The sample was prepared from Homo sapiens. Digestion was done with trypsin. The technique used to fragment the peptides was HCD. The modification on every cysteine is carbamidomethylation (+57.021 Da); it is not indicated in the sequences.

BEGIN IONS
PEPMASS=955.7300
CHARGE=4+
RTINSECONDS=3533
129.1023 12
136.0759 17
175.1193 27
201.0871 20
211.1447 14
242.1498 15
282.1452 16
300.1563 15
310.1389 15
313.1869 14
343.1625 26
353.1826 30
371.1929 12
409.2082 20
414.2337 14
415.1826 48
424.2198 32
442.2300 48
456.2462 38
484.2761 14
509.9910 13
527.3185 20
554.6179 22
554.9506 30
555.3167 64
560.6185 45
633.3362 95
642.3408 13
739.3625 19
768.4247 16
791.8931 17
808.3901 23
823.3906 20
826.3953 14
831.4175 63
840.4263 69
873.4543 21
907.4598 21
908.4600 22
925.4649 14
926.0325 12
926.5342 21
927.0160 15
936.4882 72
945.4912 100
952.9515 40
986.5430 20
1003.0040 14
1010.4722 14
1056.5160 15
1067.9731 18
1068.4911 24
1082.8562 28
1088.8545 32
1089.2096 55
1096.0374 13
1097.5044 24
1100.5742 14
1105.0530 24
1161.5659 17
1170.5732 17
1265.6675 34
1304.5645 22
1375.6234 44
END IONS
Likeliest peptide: EAVAALPPDVTTQSVMGFDPLPPSDTIYSYVRPER selected as M+1
Est. probability: 75%
Alternatives: EAVAALPPDVTTQ[Deamidated]SVMGFDPLPPSDTIYSYVRPER, 15%
A deamidated peptide is hard to tell from a heavier isotope of the unmodified one.
Protein match: Ribosome quality control complex subunit TCF25 (TCF25, Q9BQ70)
Protein positions: 566-600
Organism: Homo sapiens
Peak identities (best match): 175.1193 y1; 642.3408 y10++; 791.8931 y13++; 840.4263 y14++; 560.6185 y14+++; 945.4912 y16++; 1003.0040 y17++; 1105.0530 y19++; 1170.5732 y20++; 1056.5160 y28+++; 201.0871 b2; 300.1563 b3; 371.1929 b4; 442.2300 b5; 555.3167 b6; 1265.6675 y10-H2O; 633.3362 y10-H2O++; 831.4175 y14-H2O++; 936.4882 y16-H2O++; 1096.0374 y19-H2O++; 1161.5659 y20-H2O++; 282.1452 b3-H2O; 353.1826 b4-H2O; 424.2198 b5-H2O; 414.2337 a5; 527.3185 a6; 211.1447 int(LP); 242.1498 int(AVA); 310.1389 int(PPD); 313.1869 int(AVAA); 409.2082 int(PPDV); 136.0759 imm Y